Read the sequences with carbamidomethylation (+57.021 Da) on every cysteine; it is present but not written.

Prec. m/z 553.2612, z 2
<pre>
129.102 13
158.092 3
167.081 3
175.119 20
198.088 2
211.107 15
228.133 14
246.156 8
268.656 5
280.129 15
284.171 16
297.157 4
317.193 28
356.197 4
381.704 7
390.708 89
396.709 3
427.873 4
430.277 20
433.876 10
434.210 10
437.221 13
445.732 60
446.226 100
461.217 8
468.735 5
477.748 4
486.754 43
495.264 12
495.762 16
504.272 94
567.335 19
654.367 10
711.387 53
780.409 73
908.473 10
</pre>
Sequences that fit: {"VQS(+79.97)GSHLAAR": "99%"}
Theoretical neutral mass: 1104.5077 Da | Precursor mass error: +0.1 ppm | Protein match: Catalase (CAT, P04040) | Observed mass: 1104.508 Da | Residues whose order the peaks leave open: V1-Q2
Assigned peaks:
<pre>
129.102 13 ?
158.092 3 y1-NH3
167.081 3 ?
175.119 20 y1
198.088 2 ?
211.107 15 b2-NH3
228.133 14 b2
246.156 8 y2
268.656 5 ?
280.129 15 ?
284.171 16 y5++
297.157 4 b3-H3PO4
317.193 28 y3
356.197 4 y7++
381.704 7 ?
390.708 89 y8-H3PO4++
396.709 3 ?
427.873 4 ?
430.277 20 y4
433.876 10 ?
434.210 10 ?
437.221 13 ?
445.732 60 ?
446.226 100 ?
461.217 8 ?
468.735 5 ?
477.748 4 ?
486.754 43 ?
495.264 12 ?
495.762 16 ?
504.272 94 precursor-H3PO4++
567.335 19 y5
654.367 10 y6
711.387 53 y7
780.409 73 y8-H3PO4
908.473 10 y9-H3PO4
</pre>

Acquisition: Source species: Homo sapiens. Sample details: material: cancer cell line. Digestion: trypsin. Spectra from Q Exactive Plus.